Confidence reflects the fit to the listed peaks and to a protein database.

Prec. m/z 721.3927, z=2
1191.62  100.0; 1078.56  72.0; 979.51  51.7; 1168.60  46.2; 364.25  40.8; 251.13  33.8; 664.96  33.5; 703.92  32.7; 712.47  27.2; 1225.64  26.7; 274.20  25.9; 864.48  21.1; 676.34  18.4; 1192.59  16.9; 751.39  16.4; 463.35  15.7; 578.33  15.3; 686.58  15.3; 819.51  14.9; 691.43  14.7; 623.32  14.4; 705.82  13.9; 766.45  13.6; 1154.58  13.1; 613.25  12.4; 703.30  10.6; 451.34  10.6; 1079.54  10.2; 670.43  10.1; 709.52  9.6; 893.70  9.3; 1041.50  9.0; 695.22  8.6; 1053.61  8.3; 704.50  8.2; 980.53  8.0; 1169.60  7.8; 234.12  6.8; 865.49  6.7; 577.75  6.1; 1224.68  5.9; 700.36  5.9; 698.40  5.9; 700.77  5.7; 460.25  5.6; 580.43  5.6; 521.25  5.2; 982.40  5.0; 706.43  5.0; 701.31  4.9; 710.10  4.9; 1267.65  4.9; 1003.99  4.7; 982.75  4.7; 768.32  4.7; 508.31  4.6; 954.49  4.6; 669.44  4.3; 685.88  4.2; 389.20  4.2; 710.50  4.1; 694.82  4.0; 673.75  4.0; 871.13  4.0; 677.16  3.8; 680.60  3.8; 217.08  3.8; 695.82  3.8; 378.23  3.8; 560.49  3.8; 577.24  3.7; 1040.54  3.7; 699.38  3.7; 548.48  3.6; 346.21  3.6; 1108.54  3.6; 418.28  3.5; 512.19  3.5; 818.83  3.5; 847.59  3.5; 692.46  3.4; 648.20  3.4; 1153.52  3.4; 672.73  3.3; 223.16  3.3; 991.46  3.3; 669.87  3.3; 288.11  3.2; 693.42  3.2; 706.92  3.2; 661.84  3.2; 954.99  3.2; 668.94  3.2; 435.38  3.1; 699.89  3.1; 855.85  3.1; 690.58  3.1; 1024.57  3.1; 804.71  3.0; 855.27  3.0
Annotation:
y10	1191.62
y9	1078.56
y8	979.51
b10	1168.60
b3	364.25
b2	251.13
y11++	664.96
precursor-H2O++	712.47
y2	274.20
y7	864.48
y10 M+1	1192.59
y6	751.39
b4	463.35
b5	578.33
b7	819.51
b6	691.43
y5	623.32
y9 M+1	1079.54
b9	1053.61
y8 M+1	980.53
b10 M+1	1169.60
y7 M+1	865.49
y4	460.25
b11	1267.65
y3	389.20
b3-H2O	346.21
b6 M+1	692.46
a2	223.16
a4	435.38
Top hit: LHLVDLQYADVR (0.99)
Modified residues: none | Molecular formula: C65H104N18O19 | Matched intensity: 59% | Bond coverage: 11 of 11 | Residues the ladder does not order: none

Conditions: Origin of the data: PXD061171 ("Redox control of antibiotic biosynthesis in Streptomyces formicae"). Taxonomy: Streptomyces formicae. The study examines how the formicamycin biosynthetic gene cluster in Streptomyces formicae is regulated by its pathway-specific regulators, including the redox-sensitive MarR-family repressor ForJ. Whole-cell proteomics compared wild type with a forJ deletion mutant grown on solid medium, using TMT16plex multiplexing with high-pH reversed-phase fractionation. The proteins were cleaved with trypsin. Spectra from Orbitrap Eclipse, fragmentation method CID. Fragment tolerance: 0.5 m/z.